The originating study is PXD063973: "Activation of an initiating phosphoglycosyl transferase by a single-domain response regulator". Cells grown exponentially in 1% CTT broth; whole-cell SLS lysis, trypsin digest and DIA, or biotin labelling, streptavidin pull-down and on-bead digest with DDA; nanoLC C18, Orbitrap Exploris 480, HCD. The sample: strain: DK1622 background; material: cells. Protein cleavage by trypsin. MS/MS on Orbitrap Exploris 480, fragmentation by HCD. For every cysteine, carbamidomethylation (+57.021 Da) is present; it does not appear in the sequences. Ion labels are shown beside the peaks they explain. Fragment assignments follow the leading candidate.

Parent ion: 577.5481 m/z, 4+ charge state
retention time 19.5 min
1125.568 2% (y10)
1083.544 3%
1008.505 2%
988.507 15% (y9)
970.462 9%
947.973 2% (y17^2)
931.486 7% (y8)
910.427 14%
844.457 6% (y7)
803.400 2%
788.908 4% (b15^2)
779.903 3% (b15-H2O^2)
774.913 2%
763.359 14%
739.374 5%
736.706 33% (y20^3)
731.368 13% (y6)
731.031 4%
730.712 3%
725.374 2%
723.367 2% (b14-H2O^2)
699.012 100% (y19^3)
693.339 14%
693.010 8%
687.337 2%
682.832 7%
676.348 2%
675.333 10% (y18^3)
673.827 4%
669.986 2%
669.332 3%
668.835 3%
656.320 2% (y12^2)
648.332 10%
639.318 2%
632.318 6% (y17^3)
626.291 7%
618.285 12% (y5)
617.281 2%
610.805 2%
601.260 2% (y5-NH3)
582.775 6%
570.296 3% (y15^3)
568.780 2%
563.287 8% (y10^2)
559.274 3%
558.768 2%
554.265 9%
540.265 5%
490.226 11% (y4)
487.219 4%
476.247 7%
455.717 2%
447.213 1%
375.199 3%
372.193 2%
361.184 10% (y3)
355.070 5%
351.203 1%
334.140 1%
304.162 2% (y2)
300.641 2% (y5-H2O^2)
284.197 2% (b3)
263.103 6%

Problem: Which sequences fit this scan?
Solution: VLAEADRQLGEHGSLLQEGER
Match confidence: confident
Other candidates: none

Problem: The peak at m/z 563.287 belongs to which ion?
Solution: For m/z 563.287, the assignment is y10^2: the last 10 residues (HGSLLQEGER), charge 2+.

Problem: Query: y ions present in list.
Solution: y2, y3, y4, y5, y6, y7, y8, y9, y10, y12, y15, y17, y18, y19 and y20.